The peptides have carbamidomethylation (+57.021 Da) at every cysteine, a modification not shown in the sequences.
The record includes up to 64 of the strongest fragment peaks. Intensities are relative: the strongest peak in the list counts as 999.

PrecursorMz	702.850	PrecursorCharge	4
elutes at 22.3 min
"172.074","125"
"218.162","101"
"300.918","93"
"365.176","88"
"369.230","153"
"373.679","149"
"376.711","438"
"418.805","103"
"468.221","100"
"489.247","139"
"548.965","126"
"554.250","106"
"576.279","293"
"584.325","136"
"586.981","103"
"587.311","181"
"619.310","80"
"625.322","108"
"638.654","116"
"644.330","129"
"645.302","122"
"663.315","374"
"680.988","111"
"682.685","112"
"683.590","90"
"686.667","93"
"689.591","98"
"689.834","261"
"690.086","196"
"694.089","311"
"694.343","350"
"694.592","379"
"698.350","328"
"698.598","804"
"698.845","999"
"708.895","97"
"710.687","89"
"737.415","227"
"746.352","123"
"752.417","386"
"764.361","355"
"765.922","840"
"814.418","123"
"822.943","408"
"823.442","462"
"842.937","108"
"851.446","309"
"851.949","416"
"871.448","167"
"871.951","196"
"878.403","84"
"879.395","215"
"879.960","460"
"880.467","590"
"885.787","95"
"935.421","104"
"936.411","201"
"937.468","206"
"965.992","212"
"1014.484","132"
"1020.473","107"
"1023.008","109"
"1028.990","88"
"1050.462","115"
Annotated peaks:
- y3, 369.230
- y5, 584.325
- y7, 752.417
- y7 2+, 376.711
- y13 2+, 708.895
- y14 2+, 737.415
- y15 2+, 765.922
- y16 2+, 822.943
- y16 3+, 548.965
- y17 2+, 851.446
- y18 2+, 879.960
- y18 3+, 586.981
- y19 2+, 937.468
- y19 3+, 625.322
- y20 2+, 965.992
- y20 3+, 644.330
- y21 2+, 1023.008
- b5, 489.247
- b6, 576.279
- b7, 663.315
- b8, 764.361
- b9, 878.403
- b10, 935.421
- b10 2+, 468.221
- b11, 1050.462
- b12 2+, 554.250
- b22 2+, 1028.990
- y16-NH3 2+, 814.418
- y17-NH3 2+, 842.937
- y18-NH3 2+, 871.448
- y21-NH3 2+, 1014.484
- b7-H2O, 645.302
- b8-H2O, 746.352
- b8-H2O 2+, 373.679
- b22-NH3 2+, 1020.473
- parent-H2O 4+, 698.350
- parent-NH3 4+, 698.598
- internal-NG, 172.074
- y18 3+ 13C, 587.311
- parent-NH3 4+ 13C, 698.845
- y16 2+ 13C, 823.442
- y17 2+ 13C, 851.949
- y18-NH3 2+ 13C, 871.951
- y18 2+ 13C, 880.467
Call: RASSSSSTNGN[Deamidated]GGNGGGRPPKEPATNPPR
Confidence: 90%
Alternatives: none
PTMs: deamidation on N11
Theoretical neutral mass: 2807.3295 Da
Matched intensity: 78%
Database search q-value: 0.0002
Species: Carnobacterium divergens
Precursor neutral mass: 2807.371 Da

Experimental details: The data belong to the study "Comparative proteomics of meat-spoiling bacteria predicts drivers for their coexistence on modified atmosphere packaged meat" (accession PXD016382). The sample: material: bacterial cells; medium: meat simulation medium; time: exponential growth phase. Proteolysis: trypsin. Acquisition: HCD on Q Exactive HF-X.